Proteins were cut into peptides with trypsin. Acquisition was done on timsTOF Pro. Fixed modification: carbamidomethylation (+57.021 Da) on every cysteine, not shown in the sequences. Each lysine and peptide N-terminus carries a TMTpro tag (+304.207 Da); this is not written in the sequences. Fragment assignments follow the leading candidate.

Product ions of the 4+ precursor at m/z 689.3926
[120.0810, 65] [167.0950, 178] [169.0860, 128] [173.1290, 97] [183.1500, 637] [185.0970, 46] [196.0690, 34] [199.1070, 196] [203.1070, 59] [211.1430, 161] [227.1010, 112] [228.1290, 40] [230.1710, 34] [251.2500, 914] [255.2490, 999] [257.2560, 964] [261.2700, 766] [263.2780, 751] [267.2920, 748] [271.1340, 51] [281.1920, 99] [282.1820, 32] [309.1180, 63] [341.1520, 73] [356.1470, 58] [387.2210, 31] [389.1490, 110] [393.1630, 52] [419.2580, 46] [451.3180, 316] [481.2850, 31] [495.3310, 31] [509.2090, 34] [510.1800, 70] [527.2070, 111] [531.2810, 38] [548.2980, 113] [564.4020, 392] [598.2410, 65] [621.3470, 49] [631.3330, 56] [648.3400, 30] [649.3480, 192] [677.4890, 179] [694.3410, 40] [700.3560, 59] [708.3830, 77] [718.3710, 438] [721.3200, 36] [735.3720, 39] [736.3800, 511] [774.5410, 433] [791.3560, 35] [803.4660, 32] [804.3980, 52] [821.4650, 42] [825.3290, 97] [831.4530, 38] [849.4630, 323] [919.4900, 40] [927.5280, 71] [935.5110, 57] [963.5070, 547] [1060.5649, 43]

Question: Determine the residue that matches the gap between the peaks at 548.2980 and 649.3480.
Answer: Gap of 101.0500 observed, consistent with residue mass 101.0477 for threonine (T).

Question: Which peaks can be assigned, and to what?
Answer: 963.5070: b6, 736.3800: b4, 718.3710: b4-H2O, 774.5410: y4, 564.4020: y2, 849.4630: b5, 451.3180: y1, 649.3480: b3, 677.4890: y3, 548.2980: b2, 527.2070: int PEEGN, 708.3830: a4, 356.1470: int PEE, 935.5110: a6, 631.3330: b3-H2O, 621.3470: a3, 419.2580: b1, 1060.5649: b7, 821.4650: a5, 831.4530: b5-H2O, 282.1820: int PLA

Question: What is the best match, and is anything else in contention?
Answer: NETSLNPLPLAPEEGNPLLK 0.99

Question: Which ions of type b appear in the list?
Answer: b1, b2, b3, b4, b5, b6 and b7.

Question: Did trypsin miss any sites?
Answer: Count: 0.